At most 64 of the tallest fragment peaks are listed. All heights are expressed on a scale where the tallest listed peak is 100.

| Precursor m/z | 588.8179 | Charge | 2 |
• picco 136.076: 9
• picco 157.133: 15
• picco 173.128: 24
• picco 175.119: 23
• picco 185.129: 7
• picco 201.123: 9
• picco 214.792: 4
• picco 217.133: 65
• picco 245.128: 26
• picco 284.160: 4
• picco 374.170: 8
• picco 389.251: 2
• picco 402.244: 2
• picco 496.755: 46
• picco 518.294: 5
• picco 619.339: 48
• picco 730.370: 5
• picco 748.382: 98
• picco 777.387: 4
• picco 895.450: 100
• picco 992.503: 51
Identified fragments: 175.119 [y1]; 389.251 [y3]; 518.294 [y4]; 619.339 [y5]; 748.382 [y6]; 895.450 [y7]; 992.503 [y8]; 496.755 [y8 2+]; 185.129 [b2]; 730.370 [y6-H2O]; 157.133 [a2]; 217.133 [internal-PF-CO]; 245.128 [internal-PF]; 374.170 [internal-PFE]
ID: LAPFETEITR
Match confidence: very strong
PTMs: none | Monoisotopic mass: 1175.6186 Da | Explained intensity: 90% | Cleavages seen: 7 of 9 | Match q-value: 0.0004 | Measured neutral mass: 1175.621 Da | Order not shown by the fragments: L1-A2, I8-T9

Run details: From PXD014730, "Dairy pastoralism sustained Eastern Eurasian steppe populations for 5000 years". The sample: organism: Homo sapiens (ancient); material: dental calculus; extract: demineralized, SP3 protein extraction. The sample was digested using trypsin. Instrument = Q Exactive.